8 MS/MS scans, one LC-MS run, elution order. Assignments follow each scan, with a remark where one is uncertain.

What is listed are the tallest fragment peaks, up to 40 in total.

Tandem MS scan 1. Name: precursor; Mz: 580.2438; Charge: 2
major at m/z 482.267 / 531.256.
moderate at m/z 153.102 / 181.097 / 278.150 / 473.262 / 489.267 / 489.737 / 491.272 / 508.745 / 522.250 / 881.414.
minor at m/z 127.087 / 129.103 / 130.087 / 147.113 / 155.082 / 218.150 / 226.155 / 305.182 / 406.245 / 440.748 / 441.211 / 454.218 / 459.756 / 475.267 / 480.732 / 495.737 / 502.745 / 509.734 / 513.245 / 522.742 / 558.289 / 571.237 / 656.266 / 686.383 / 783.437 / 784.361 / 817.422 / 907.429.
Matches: {"T[+79.9663]PPKS[+79.9663]PSSAK": "99%"}
Labelled peaks:
| m/z | ion |
|---|---|
| 129.103 | y1-H2O |
| 130.087 | y1-NH3 |
| 147.113 | y1 |
| 181.097 | b2-H3PO4 |
| 218.150 | y2 |
| 226.155 | PK internal |
| 278.150 | b3-H3PO4 |
| 305.182 | y3 |
| 406.245 | b4-H3PO4 |
| 440.748 | y9-H3PO4^2+ |
| 441.211 | y8^2+ |
| 480.732 | y9-H2O^2+ |
| 489.267 | y5 |
| 489.737 | y9^2+ |
| 531.256 | precursor-H3PO4^2+ |
| 558.289 | y6-H3PO4 |
| 571.237 | precursor-H2O^2+ |
| 656.266 | y6 |
| 686.383 | y7-H3PO4 |
| 783.437 | y8-H3PO4 |
| 784.361 | y7 |
| 881.414 | y8 |

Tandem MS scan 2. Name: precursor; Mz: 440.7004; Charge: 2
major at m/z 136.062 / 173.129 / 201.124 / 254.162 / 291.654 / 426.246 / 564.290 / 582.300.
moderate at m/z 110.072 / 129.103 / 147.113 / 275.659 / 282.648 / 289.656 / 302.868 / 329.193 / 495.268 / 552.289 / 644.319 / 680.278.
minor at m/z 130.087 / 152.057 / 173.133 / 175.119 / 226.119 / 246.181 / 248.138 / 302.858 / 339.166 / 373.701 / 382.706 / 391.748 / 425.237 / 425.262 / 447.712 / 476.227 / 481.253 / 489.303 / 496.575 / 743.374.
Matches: {"SLSS[+79.9663]PPGR": "95%"}
Labelled peaks:
| m/z | ion |
|---|---|
| 173.129 | a2 |
| 175.119 | y1 |
| 201.124 | b2 |
| 248.138 | y5-H3PO4^2+ |
| 291.654 | y6-H3PO4^2+ |
| 329.193 | y3 |
| 426.246 | y4 |
| 495.268 | y5-H3PO4 |
| 582.300 | y6-H3PO4 |
| 680.278 | y6 |

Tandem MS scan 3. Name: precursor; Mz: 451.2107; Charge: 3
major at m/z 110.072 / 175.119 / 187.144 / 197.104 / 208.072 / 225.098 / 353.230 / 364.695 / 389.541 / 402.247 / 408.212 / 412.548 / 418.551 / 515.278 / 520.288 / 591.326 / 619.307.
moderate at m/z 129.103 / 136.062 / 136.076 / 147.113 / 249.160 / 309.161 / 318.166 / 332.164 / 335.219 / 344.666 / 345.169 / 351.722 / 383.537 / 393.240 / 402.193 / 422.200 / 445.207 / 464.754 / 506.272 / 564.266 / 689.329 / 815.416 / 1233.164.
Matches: {"SHTLSHAS[+79.9663]YLR": "99%"}
Labelled peaks:
| m/z | ion |
|---|---|
| 110.072 | H immonium |
| 136.076 | Y immonium |
| 175.119 | y1 |
| 197.104 | a2 |
| 225.098 | b2 |
| 332.164 | b6^2+ |
| 364.695 | y6-H3PO4^2+ |
| 402.193 | b8-H3PO4^2+ |
| 408.212 | y7-H3PO4^2+ |
| 418.551 | precursor-H3PO4^3+ |
| 422.200 | y10^3+ |
| 445.207 | precursor-H2O^3+ |
| 464.754 | y8-H3PO4^2+ |
| 515.278 | y9-H3PO4^2+ |
| 520.288 | y4-H3PO4 |
| 564.266 | y9^2+ |
| 591.326 | y5-H3PO4 |
| 815.416 | y7-H3PO4 |

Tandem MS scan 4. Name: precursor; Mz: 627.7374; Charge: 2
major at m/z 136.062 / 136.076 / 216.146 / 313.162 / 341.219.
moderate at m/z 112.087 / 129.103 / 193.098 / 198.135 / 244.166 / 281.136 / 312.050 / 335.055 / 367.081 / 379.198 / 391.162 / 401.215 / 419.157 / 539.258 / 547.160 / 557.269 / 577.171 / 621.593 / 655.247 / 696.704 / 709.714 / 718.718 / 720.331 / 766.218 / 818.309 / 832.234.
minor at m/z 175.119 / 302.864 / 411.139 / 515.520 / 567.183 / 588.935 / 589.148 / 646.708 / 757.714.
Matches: {"ESGYYSS[+79.9663]PER": "75%", "ESGYYS[+79.9663]SPER": "15%"}
Labelled peaks (top candidate):
| m/z | ion |
|---|---|
| 112.087 | R-NH3 immonium |
| 136.076 | Y immonium |
| 175.119 | y1 |
| 401.215 | y3 |
| 419.157 | b4-H2O |
| 557.269 | y5-H3PO4 |
| 655.247 | y5 |
| 720.331 | y6-H3PO4 |
| 818.309 | y6 |

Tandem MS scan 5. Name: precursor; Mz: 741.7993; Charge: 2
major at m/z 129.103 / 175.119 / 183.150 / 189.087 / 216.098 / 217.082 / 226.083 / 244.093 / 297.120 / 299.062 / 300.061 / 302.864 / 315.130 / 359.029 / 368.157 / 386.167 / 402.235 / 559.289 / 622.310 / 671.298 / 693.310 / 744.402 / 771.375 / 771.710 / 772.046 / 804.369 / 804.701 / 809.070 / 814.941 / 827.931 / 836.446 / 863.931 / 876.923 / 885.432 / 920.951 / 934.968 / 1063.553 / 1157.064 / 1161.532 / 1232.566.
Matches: {"TSS[+79.9663]PSS[+79.9663]TGSVSLGR": "15%", "TSS[+79.9663]PSST[+79.9663]GSVSLGR": "10%", "TSS[+79.9663]PSSTGS[+79.9663]VSLGR": "5%", "TSS[+79.9663]PS[+79.9663]STGSVSLGR": "5%"}
Labelled peaks (top candidate):
| m/z | ion |
|---|---|
| 175.119 | y1 |
| 189.087 | b2 |

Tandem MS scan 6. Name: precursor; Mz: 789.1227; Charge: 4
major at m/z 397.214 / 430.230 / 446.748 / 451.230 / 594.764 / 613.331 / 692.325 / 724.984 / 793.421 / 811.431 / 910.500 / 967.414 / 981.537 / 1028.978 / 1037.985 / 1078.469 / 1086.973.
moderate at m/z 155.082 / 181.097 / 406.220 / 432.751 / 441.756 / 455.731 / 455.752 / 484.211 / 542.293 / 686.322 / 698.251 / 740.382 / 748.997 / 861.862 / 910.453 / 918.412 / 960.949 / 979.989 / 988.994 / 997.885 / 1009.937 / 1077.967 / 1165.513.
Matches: {"KAEAAAAPTVAPGPAQPGHVS[+79.9663]PTPATTS[+79.9663]PGEK": "65%", "KAEAAAAPTVAPGPAQPGHVS[+79.9663]PTPAT[+79.9663]TSPGEK": "10%", "KAEAAAAPTVAPGPAQPGHVS[+79.9663]PTPATT[+79.9663]SPGEK": "10%"}
Labelled peaks (top candidate):
| m/z | ion |
|---|---|
| 155.082 | PG internal |
| 397.214 | b9-H2O^2+ |
| 406.220 | b9^2+ |
| 430.230 | y4 |
| 446.748 | b10-H2O^2+ |
| 451.230 | PGPAQ internal |
| 455.752 | b10^2+ |
| 484.211 | y9^2+ |
| 542.293 | b6 |
| 613.331 | b7 |
| 724.984 | y21^3+ |
| 793.421 | b18^2+ |
| 811.431 | b9 |
| 861.862 | y16^2+ |
| 910.500 | b10 |
| 960.949 | y19-H3PO4^2+ |
| 967.414 | y9 |
| 981.537 | b11 |
| 1009.937 | y19^2+ |
| 1037.985 | y21-H3PO4^2+ |
| 1077.967 | y21-H2O^2+ |
| 1078.469 | y21-H2O^2+ isotope |
| 1086.973 | y21^2+ |
| 1165.513 | y11 |

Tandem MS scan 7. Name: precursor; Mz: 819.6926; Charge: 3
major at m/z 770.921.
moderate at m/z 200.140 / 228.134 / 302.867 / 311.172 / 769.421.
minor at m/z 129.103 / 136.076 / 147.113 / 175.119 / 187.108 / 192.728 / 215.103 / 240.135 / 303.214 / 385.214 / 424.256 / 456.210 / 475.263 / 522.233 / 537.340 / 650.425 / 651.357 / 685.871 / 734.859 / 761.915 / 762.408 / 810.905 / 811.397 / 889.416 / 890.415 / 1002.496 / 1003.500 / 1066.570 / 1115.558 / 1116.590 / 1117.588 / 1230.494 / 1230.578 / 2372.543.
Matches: {"DVATS[+79.9663]PISPTENNTT[+79.9663]PPDALTR": "20%", "DVATSPIS[+79.9663]PTENNTT[+79.9663]PPDALTR": "10%", "DVATS[+79.9663]PIS[+79.9663]PTENNTTPPDALTR": "5%"}
Labelled peaks (top candidate):
| m/z | ion |
|---|---|
| 175.119 | y1 |
| 187.108 | a2 |
| 215.103 | b2 |
| 385.214 | y7^2+ |
| 456.210 | b5-H3PO4 |
| 769.421 | y7 |

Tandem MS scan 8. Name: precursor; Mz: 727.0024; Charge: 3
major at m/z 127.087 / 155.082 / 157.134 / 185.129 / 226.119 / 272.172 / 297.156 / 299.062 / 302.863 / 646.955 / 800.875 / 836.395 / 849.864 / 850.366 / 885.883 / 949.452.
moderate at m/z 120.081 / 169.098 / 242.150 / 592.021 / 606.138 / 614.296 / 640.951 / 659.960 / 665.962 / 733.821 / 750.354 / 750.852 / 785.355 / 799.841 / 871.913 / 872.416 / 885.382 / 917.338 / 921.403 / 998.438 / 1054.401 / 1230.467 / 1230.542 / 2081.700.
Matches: {"ALGPAATMAVELHYEEGS[+79.9663]PR": "99%"}
Labelled peaks:
| m/z | ion |
|---|---|
| 127.087 | GP-CO internal |
| 155.082 | GP internal |
| 157.134 | a2 |
| 169.098 | PA internal |
| 185.129 | b2 |
| 226.119 | GPA internal |
| 242.150 | b3 |
| 272.172 | y2 |
| 297.156 | GPAA internal |
| 733.821 | y12^2+ |
| 750.354 | y13-H3PO4^2+ |
| 750.852 | y13-H3PO4^2+ isotope |
| 800.875 | y14-H3PO4^2+ |
| 836.395 | y15-H3PO4^2+ |
| 849.864 | y14^2+ |
| 850.366 | y14^2+ isotope |
| 871.913 | y16-H3PO4^2+ |
| 872.416 | y16-H3PO4^2+ isotope |
| 885.382 | y15^2+ |
| 885.883 | y15^2+ isotope |
| 917.338 | y7 |
| 1054.401 | y8 |

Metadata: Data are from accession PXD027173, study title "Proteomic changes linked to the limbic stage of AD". Source species: Homo sapiens. Sample details: material: brain tissue, entorhinal cortex; clinical group: Alzheimer's disease (Braak stage III-IV); extract: Fe(III)-IMAC phosphopeptide enrichment. Digestion enzyme: trypsin. MS2 spectra: HCD, acquired on Q Exactive HF.